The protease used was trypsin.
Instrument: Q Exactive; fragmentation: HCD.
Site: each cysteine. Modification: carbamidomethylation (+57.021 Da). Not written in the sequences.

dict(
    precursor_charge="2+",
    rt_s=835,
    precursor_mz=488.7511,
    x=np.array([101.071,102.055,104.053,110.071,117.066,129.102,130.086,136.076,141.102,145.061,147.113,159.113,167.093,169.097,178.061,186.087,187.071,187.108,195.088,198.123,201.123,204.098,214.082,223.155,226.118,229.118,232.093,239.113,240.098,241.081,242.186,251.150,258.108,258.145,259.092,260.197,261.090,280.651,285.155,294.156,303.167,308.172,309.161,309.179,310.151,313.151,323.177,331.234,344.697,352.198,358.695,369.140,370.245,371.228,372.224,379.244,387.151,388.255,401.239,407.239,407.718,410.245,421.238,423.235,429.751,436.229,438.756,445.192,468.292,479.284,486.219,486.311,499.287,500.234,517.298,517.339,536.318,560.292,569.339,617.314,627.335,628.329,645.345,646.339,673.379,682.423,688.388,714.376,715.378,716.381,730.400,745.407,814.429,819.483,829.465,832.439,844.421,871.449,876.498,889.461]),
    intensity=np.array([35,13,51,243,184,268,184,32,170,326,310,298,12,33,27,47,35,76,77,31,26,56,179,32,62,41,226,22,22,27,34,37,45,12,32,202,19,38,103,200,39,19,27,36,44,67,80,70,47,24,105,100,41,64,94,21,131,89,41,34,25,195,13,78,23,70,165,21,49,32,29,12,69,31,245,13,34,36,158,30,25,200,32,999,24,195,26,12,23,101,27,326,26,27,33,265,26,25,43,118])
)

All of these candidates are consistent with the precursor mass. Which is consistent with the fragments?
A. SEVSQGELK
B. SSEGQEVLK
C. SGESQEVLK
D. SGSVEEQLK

Choice D, SGSVEEQLK. b and y ions matched: 3 for A, 4 for B, 6 for C and 10 for D.

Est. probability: 0.99
Fragment matches: 646.339 y5 | 145.061 b2 | 745.407 y6 | 147.113 y1 | 159.113 internal-SV-CO | 129.102 y1-H2O | 832.439 y7 | 517.298 y4 | 232.093 b3 | 260.197 y2 | 628.329 y5-H2O | 130.086 y1-NH3 | 117.066 a2 | 214.082 b3-H2O | 387.151 internal-EEQ | 889.461 y8 | 369.140 internal-EEQ-H2O | 388.255 y3 | 187.108 internal-SV | 436.229 y8-H2O^2+ | 499.287 y4-H2O | 313.151 b4-H2O | 371.228 y3-NH3 | 204.098 a3 | 258.108 internal-EQ | 370.245 y3-H2O | 229.118 internal-VE | 101.071 Imm-Q | 242.186 y2-H2O | 169.097 internal-SV-H2O | 259.092 internal-EE | 500.234 internal-EEQL | 486.219 internal-VEEQ | 241.081 internal-EE-H2O | 814.429 y7-H2O | 201.123 internal-VE-CO | 871.449 y8-H2O | 407.718 y7-H2O^2+ | 240.098 internal-EQ-H2O | 445.192 internal-SVEE | 102.055 Imm-E